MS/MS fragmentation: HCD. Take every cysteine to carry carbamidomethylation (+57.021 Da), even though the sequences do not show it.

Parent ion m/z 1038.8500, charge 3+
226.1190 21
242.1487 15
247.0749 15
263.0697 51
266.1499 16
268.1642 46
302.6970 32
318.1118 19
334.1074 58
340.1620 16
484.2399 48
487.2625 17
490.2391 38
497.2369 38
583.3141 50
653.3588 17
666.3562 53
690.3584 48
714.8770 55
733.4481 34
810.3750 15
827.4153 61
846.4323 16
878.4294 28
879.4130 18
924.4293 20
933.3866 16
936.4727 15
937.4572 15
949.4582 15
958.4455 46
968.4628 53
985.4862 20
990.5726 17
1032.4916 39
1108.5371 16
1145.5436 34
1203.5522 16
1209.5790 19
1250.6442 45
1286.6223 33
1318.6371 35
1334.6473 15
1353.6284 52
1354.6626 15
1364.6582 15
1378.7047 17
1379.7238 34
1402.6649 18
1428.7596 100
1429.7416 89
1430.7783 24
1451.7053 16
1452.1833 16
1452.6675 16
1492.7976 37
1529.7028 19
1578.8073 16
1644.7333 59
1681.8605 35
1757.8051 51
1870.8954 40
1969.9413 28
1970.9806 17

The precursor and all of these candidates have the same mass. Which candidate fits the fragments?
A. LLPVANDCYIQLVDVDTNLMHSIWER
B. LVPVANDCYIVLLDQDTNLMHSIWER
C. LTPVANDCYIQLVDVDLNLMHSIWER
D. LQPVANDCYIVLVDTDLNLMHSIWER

Which one? B, LVPVANDCYIVLLDQDTNLMHSIWER. Series b and y, matched ions: 5 for A, 16 for B, 4 for C and 5 for D.

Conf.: very strong
Peak assignments:
- y3+, 490.2391
- y5+, 690.3584
- y6+, 827.4153
- y7+, 958.4455
- y10+, 1286.6223
- y12+, 1529.7028
- y13+, 1644.7333
- y14+, 1757.8051
- y14++, 879.4130
- y15+, 1870.8954
- y16+, 1969.9413
- y16++, 985.4862
- y19++, 1203.5522
- y22++, 1353.6284
- y24++, 1451.7053
- b9+, 1032.4916
- b10+, 1145.5436
- y6-NH3+, 810.3750
- PVA internal, 268.1642